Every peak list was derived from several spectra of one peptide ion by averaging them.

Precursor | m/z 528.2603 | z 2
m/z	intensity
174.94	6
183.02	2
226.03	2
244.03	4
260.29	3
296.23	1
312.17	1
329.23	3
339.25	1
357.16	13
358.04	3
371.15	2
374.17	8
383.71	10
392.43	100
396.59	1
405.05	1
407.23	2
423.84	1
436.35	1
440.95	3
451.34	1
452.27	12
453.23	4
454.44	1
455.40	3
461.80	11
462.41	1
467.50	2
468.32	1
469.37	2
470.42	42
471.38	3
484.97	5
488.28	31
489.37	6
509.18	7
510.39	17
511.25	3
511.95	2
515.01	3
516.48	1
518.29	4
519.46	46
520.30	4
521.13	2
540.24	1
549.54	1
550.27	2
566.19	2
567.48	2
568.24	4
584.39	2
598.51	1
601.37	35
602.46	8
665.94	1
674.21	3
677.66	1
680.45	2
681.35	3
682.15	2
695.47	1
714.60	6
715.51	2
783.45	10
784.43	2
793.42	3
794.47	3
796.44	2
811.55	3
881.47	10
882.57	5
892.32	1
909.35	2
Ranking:
* SSS(+79.97)LLNNIK - secure
Mods: phosphorylation on S3
Explained intensity: 60%
Cleavages seen: 6 of 8
Fragment matches:
b2	174.94
b3-H3PO4	244.03
y2	260.29
b4-H3PO4	357.16
b4-H3PO4 13C	358.04
y3	374.17
y7-H3PO4^2	392.43
y4	488.28
y4 13C	489.37
p-H2O^2	519.46
b5	568.24
y5	601.37
y5 13C	602.46
y7-H3PO4	783.45
y7-H3PO4 13C	784.43
b8-H3PO4	811.55
y7	881.47
y7 13C	882.57
b8	909.35

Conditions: The biological material was derived from Plasmodium falciparum. Spectra were acquired by CID fragmentation. Fragment masses are of low resolution, good to about 0.5 m/z.